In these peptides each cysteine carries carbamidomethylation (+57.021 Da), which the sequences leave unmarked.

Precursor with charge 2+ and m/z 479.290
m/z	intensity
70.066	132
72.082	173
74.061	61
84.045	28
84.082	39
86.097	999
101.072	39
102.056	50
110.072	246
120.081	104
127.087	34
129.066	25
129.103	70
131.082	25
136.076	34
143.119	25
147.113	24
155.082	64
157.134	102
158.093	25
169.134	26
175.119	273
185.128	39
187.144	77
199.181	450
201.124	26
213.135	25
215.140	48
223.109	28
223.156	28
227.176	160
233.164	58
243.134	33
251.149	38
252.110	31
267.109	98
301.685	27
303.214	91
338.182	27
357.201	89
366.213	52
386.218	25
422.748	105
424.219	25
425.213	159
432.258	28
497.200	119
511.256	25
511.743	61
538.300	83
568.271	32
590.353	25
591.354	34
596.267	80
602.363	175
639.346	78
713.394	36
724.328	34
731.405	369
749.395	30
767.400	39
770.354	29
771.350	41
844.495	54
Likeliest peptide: LLEGLEKR
Probability correct: 99%
Modifications: none
Elemental formula: C42H76N12O13
Theoretical neutral mass: 956.5655 Da
Protein match: Flavin-dependent thymidylate synthase (thyX, Q0RDU1)
Taxon: Frankia alni
Residues the ladder does not order: G4-L5
Peak assignments:
70.066	132	unknown
72.082	173	unknown
74.061	61	unknown
84.045	28	imm(E-H2O)
84.082	39	imm(K-NH3)
86.097	999	imm(L/I)
101.072	39	unknown
102.056	50	imm(E)
110.072	246	unknown
120.081	104	unknown
127.087	34	unknown
129.066	25	unknown
129.103	70	unknown
131.082	25	unknown
136.076	34	unknown
143.119	25	unknown
147.113	24	unknown
155.082	64	unknown
157.134	102	unknown
158.093	25	y(1)-NH3
169.134	26	unknown
175.119	273	y(1)
185.128	39	unknown
187.144	77	unknown
199.181	450	a(2)
201.124	26	unknown
213.135	25	unknown
215.140	48	int LE-CO
223.109	28	unknown
223.156	28	unknown
227.176	160	b(2)
233.164	58	unknown
243.134	33	int LE
251.149	38	unknown
252.110	31	unknown
267.109	98	unknown
301.685	27	y(5)++
303.214	91	y(2)
338.182	27	unknown
357.201	89	y(6)-H2O++
366.213	52	unknown
386.218	25	unknown
422.748	105	y(7)++
424.219	25	unknown
425.213	159	unknown
432.258	28	y(3)
497.200	119	unknown
511.256	25	unknown
511.743	61	unknown
538.300	83	unknown
568.271	32	unknown
590.353	25	unknown
591.354	34	unknown
596.267	80	unknown
602.363	175	y(5)
639.346	78	unknown
713.394	36	y(6)-H2O
724.328	34	unknown
731.405	369	y(6)
749.395	30	unknown
767.400	39	unknown
770.354	29	unknown
771.350	41	unknown
844.495	54	y(7)

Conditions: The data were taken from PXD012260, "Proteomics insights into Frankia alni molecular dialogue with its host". Species of origin: Frankia alni ACN14a. Sample details: strain: ACN14a. Enzyme used for proteolysis: trypsin. The measurements were made on Q Exactive.